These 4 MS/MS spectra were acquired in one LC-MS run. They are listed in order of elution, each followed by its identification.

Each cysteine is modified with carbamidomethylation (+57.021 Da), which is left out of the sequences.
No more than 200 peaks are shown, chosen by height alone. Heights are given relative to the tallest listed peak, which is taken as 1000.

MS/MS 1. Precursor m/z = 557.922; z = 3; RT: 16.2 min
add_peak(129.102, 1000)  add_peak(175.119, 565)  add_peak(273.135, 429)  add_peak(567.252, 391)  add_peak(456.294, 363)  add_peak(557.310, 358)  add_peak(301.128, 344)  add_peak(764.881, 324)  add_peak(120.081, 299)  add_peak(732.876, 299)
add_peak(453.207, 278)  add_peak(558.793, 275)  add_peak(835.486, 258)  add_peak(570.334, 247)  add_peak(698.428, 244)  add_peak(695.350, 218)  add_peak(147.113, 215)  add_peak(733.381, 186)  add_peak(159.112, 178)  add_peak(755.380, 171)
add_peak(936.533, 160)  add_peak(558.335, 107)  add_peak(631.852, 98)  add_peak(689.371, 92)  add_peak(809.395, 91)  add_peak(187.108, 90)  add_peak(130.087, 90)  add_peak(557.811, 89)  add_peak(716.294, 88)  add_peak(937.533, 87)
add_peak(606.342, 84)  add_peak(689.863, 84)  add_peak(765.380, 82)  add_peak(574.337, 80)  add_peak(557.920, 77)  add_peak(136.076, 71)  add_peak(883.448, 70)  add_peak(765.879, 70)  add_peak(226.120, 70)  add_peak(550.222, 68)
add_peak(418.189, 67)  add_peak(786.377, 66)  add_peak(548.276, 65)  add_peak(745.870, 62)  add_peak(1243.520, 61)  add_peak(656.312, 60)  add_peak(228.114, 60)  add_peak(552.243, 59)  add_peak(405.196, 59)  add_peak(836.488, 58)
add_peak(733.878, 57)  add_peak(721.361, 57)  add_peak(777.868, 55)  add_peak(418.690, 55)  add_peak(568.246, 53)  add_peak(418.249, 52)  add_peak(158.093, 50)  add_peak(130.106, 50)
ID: HYKDGDFNKNYDR - 0.99
Mods: none; Matched intensity: 33%; Protein: Thioredoxin domain-containing protein (DPMN_031692, A0A9D4M3L0); Precursor neutral mass: 1670.744 Da
Ions assigned: 175.119 is y1 | 273.135 is a2 | 567.252 is y4 | 301.128 is b2 | 120.081 is Imm-F | 453.207 is y3 | 695.350 is y5 | 809.395 is y6 | 716.294 is b6 | 557.920 is parent+++ | 136.076 is Imm-Y | 550.222 is y4-NH3 | 1243.520 is y10 | 552.243 is parent-NH3+++ | 405.196 is y6++ | 158.093 is y1-NH3

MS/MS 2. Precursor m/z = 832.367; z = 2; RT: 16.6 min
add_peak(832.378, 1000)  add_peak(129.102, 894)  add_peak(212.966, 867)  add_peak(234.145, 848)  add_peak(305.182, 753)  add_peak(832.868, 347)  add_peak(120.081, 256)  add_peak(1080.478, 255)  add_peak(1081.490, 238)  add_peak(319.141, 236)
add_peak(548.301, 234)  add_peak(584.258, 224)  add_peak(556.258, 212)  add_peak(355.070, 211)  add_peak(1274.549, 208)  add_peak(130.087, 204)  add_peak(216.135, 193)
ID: FGNAGHSTNDDSGVASK - 0.90
Mods: none; Matched intensity: 66%; Protein: Uncharacterized protein (DPMN_145835, A0A9D4F979); Precursor neutral mass: 1662.719 Da
Ions assigned: 129.102 is y1-H2O | 234.145 is y2 | 305.182 is y3 | 120.081 is Imm-F | 1080.478 is y11 | 1081.490 is y11 isotope | 319.141 is b3 | 548.301 is y6 | 584.258 is b6 | 556.258 is a6 | 1274.549 is y13 | 130.087 is y1-NH3 | 216.135 is y2-H2O

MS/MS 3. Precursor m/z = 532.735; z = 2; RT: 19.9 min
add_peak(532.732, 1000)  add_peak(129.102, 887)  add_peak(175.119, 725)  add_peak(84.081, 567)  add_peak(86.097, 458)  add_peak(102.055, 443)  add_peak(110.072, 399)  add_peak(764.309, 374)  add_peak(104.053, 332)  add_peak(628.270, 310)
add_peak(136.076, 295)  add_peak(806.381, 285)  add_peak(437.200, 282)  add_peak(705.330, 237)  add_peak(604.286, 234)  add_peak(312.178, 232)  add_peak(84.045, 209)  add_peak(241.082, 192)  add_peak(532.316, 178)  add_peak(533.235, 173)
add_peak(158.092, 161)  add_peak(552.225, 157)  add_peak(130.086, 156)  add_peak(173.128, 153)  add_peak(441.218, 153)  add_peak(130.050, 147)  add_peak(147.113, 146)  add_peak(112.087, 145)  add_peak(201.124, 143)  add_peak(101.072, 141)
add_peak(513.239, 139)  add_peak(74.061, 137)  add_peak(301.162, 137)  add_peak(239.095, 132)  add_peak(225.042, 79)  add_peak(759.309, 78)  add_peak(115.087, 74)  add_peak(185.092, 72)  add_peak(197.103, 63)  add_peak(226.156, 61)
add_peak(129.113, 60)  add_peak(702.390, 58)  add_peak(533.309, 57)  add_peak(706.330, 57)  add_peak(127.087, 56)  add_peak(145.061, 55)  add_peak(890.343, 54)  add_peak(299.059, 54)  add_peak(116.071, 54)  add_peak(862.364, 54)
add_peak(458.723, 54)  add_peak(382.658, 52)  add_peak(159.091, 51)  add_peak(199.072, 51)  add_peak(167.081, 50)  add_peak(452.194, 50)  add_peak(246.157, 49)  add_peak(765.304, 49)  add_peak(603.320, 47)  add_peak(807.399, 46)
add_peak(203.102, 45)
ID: SGRPDDMMR - 0.99
Mods: none; Matched intensity: 38%; Precursor neutral mass: 1063.455 Da
Ions assigned: 532.732 is parent++ | 175.119 is y1 | 764.309 is y6 | 104.053 is Imm-M | 628.270 is b6 | 437.200 is y3 | 533.235 is parent++ isotope | 158.092 is y1-NH3 | 552.225 is y4 | 112.087 is Imm-R-NH3 | 513.239 is b5 | 301.162 is b3 | 759.309 is b7 | 129.113 is Imm-R | 145.061 is b2 | 890.343 is b8 | 382.658 is y6++ | 452.194 is y7-NH3++

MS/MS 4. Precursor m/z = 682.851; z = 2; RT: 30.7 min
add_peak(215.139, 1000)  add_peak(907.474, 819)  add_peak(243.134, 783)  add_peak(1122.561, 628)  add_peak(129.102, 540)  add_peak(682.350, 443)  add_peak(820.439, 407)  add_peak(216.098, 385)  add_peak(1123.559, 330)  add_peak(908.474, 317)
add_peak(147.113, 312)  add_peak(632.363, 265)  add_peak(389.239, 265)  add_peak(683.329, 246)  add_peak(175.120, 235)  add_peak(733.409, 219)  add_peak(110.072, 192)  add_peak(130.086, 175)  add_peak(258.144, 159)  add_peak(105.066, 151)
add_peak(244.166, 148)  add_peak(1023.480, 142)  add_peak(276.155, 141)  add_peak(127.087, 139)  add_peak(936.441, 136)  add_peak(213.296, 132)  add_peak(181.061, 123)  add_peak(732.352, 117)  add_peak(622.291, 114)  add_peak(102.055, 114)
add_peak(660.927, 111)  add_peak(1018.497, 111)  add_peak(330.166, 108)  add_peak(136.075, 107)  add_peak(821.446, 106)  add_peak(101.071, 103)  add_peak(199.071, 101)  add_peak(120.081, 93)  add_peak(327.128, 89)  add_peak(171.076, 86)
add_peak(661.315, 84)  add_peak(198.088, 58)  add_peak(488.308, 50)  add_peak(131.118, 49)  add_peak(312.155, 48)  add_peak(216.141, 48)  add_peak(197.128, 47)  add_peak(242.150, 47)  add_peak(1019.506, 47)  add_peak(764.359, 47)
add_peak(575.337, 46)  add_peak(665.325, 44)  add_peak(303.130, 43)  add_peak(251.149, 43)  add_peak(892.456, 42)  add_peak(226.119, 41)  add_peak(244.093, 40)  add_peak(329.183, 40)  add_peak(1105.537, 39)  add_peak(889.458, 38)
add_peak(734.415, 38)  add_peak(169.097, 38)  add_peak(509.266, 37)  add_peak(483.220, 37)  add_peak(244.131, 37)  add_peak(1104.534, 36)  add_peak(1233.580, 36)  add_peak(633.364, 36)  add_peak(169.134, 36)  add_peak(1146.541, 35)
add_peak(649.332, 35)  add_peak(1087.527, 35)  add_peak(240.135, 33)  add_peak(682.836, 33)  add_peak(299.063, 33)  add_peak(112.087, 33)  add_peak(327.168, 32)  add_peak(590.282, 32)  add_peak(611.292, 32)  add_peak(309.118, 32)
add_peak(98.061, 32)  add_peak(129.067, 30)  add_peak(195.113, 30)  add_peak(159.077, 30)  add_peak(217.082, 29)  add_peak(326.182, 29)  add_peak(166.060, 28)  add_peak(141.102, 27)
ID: LESQSSTGSVLEK - 0.99
Mods: none; Matched intensity: 67%; Protein: Uncharacterized protein (DPMN_088340, A0A9D4QX75); Precursor neutral mass: 1363.687 Da
Ions assigned: 215.139 is a2 | 907.474 is y9 | 243.134 is b2 | 1122.561 is y11 | 129.102 is y1-H2O | 820.439 is y8 | 216.098 is int. SQ | 1123.559 is y11 isotope | 908.474 is y9 isotope | 147.113 is y1 | 632.363 is y6 | 389.239 is y3 | 733.409 is y7 | 130.086 is y1-NH3 | 258.144 is y2-H2O | 276.155 is y2 | 102.055 is Imm-E | 1018.497 is y10-NH3 | 330.166 is b3 | 821.446 is y8 isotope | 101.071 is Imm-Q | 199.071 is int. ES-H2O | 198.088 is int. SQ-H2O | 488.308 is y4 | 312.155 is b3-H2O | 216.141 is a2 isotope | 1019.506 is y10-NH3 isotope | 575.337 is y5 | 303.130 is int. SQS | 226.119 is int. GSV-H2O | 1105.537 is y11-NH3 | 889.458 is y9-H2O | 734.415 is y7 isotope | 509.266 is y10-H2O++ | 244.131 is int. GSV | 633.364 is y6 isotope | 159.077 is int. TG | 217.082 is int. ES

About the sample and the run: The sample comes from Dreissena polymorpha. The digesting enzyme was trypsin. Acquisition instrument: Q Exactive.